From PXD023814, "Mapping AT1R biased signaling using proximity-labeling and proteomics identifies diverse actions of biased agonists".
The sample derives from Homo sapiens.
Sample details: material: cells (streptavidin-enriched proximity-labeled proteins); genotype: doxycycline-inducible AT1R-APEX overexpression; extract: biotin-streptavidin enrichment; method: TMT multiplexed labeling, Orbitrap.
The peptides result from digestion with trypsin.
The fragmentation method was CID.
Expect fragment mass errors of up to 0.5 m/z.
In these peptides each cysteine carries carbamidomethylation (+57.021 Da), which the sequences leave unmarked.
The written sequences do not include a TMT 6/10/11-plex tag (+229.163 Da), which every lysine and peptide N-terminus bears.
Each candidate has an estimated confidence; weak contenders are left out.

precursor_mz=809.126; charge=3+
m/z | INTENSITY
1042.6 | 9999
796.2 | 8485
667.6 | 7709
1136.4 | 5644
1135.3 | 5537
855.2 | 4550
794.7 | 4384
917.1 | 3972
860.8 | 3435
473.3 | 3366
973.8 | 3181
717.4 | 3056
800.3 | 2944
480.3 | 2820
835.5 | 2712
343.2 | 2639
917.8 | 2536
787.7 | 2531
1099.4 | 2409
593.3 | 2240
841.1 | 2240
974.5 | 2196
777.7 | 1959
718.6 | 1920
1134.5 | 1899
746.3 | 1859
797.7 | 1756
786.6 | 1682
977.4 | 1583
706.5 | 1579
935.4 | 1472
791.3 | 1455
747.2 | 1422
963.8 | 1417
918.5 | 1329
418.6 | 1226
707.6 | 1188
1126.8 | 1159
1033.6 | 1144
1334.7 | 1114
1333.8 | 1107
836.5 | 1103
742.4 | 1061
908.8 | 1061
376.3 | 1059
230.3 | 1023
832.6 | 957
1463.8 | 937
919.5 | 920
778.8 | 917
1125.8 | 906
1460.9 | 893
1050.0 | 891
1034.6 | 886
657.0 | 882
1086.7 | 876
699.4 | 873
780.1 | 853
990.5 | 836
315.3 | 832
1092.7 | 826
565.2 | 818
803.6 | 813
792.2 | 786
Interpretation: no confident match